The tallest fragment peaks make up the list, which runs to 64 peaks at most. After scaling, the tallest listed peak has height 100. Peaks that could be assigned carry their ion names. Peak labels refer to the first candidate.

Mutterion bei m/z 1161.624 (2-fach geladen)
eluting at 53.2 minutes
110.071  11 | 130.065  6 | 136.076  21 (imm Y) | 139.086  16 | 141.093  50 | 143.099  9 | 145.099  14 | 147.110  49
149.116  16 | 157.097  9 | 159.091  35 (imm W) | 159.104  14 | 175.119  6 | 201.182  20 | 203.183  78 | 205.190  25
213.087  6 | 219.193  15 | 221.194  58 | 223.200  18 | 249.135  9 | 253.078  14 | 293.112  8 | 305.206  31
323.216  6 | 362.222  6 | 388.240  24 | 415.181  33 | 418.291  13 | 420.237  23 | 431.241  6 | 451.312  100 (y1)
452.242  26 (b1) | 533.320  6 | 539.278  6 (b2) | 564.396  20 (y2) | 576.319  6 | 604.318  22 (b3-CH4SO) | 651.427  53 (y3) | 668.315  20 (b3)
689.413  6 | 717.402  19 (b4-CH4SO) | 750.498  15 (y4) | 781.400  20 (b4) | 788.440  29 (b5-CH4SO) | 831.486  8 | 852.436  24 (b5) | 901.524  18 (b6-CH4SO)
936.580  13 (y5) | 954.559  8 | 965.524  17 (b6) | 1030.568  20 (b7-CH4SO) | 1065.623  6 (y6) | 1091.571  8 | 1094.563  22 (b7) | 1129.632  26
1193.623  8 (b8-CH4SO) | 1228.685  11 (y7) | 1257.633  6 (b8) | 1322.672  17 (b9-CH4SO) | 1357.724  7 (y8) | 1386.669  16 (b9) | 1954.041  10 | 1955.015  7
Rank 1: [iTRAQ8plex]-M[Oxidation]SELALEYEWVSIK[iTRAQ8plex]
Assignment confidence: confident, 99%
Runners-up: none close
PTMs: an iTRAQ 8-plex tag on the N-terminus, oxidation on M1 and an iTRAQ 8-plex tag on K14
Elemental formula: C92[13C]14H168N22[15N]2O31S
Theoretical neutral mass: 2321.2438 Da
Bond coverage: 13 of 13
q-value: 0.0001
Protein: Putative carboxypeptidase A1-like (C7M84_005109, A0A3R7QEK8)
Organism: Penaeus vannamei
Measured neutral mass: 2321.233 Da
Cleavage: one end was not made by the enzyme
Order not fixed by the main ion series: none

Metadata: Sampled organism(s): Penaeus vannamei. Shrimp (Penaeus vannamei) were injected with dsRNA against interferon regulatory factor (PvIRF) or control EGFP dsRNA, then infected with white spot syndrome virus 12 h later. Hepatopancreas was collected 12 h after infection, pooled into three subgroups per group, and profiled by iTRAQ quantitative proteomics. The sample: material: hepatopancreas; treatment: white spot syndrome virus infection; time: 12 h post infection. Protease for the digest: trypsin. Measured on Q Exactive HF.